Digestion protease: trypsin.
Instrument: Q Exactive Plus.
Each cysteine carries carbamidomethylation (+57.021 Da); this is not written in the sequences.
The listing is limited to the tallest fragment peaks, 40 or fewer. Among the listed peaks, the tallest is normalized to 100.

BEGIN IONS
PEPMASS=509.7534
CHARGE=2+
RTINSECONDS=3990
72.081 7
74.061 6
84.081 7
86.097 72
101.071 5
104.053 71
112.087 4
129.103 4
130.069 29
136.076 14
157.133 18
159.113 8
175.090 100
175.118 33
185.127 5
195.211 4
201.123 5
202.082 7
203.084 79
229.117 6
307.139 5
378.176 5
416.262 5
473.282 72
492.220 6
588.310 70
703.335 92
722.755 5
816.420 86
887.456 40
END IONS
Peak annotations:
175.118 → y1
416.262 → y4
473.282 → y5
588.310 → y6
703.335 → y7
816.420 → y8
887.456 → y9
203.084 → b2
175.090 → a2
157.133 → internal AL-CO
185.127 → internal AL
201.123 → internal LD-CO
229.117 → internal LD
86.097 → immonium L/I
104.053 → immonium M
112.087 → immonium R-NH3
Candidate peptides:
1. MALDN[+0.9840]GGLAR	99%
PTMs: deamidation on N5
Formula: C41H71N13O15S
Theoretical neutral mass: 1017.4913 Da
Mass error: +0.9 ppm
Intensity explained: 87%
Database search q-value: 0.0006
Neutral mass: 1017.492 Da
Stretches of unproven order: G7-A9